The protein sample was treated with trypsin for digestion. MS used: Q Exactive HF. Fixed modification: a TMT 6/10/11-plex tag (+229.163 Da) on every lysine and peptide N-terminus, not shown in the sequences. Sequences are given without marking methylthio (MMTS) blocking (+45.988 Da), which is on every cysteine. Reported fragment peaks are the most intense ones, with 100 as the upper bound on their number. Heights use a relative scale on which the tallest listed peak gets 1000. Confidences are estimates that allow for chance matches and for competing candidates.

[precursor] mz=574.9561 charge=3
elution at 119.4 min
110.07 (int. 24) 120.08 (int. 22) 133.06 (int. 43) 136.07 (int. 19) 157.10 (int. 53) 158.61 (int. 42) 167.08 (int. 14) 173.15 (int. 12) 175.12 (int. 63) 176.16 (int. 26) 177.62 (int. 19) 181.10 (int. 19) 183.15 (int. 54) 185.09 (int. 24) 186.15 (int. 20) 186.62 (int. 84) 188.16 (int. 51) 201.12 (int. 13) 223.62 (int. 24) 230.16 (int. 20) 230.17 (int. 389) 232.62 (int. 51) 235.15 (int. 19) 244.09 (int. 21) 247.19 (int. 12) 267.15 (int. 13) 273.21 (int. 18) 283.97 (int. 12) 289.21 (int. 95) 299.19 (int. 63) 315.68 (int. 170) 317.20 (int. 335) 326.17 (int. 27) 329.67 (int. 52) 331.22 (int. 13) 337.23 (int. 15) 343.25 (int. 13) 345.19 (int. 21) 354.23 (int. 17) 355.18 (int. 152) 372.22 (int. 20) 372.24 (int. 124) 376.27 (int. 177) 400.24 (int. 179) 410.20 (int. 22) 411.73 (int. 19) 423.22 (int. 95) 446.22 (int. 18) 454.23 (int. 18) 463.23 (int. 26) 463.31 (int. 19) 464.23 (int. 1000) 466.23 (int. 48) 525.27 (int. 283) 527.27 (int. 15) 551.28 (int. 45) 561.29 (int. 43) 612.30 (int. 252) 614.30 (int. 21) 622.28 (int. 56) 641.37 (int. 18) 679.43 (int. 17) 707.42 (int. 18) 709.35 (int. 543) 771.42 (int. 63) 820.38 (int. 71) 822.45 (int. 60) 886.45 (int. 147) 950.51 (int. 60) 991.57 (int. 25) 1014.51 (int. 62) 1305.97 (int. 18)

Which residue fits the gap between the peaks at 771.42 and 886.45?
It works out to 115.03, which fits aspartate (D) (residue mass 115.03).

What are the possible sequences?
SM(+15.99)PPLDQPSCK
Probability: 0.99
Not ruled out: none

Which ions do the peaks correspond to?
- 157.10: internal-PS-CO
- 167.08: internal-PS-H2O
- 185.09: internal-PS
- 230.17: cleaved tag
- 244.09: internal-DQ
- 289.21: a1
- 317.20: b1
- 326.17: internal-PLD
- 355.18: y4^2
- 376.27: y1
- 400.24: b2-CH4SO
- 410.20: y5-H2O^2
- 423.22: internal-PPLD
- 446.22: b2-H2O
- 454.23: internal-PLDQ
- 464.23: b2
- 525.27: y2
- 551.28: internal-PPLDQ
- 561.29: b3
- 612.30: y3
- 707.42: b5-CH4SO
- 709.35: y4
- 771.42: b5
- 820.38: y5-NH3
- 822.45: b6-CH4SO
- 886.45: b6
- 950.51: b7-CH4SO
- 1014.51: b7

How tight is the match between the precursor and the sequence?
The theoretical m/z is 574.9592, which gives an error of -5.3 ppm.